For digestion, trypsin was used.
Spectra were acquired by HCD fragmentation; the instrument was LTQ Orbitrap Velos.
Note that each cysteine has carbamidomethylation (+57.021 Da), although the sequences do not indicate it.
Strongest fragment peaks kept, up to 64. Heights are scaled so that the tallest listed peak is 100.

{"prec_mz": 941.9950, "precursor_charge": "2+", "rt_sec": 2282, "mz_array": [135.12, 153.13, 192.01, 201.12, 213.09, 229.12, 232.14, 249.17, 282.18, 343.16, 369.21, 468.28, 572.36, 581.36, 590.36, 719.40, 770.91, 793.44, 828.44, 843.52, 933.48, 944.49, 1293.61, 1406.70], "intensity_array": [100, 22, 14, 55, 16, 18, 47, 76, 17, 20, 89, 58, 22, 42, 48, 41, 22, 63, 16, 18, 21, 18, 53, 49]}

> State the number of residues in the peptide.
16 residues in total.

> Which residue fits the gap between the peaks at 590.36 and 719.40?
The difference is 129.04, which corresponds to glutamate (E), residue mass 129.04.

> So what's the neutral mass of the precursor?
In daltons, 1881.975, from (m/z − 1.00728) × 2.

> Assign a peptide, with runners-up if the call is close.
1) DINK(+6.02)LEEQNPDIVSEK(+6.02) - 99%

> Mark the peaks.
- y1-H2O, 135.12
- y3, 369.21
- int(NK(+6.02)), 249.17
- y7, 793.44
- y4, 468.28
- a2, 201.12
- y11, 1293.61
- y12, 1406.70
- b5, 590.36
- y5, 581.36
- b6, 719.40
- y13^2, 770.91
- b5-H2O, 572.36
- y1, 153.13
- parent-NH3^2, 933.48
- b3, 343.16
- b2, 229.12
- y2, 282.18
- int(PD), 213.09

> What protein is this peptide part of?
Tyrosine-protein kinase JAK1 (Jak1, P52332), residues 843 to 858.

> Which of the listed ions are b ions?
b2, b3, b5 and b6.

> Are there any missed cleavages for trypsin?
None.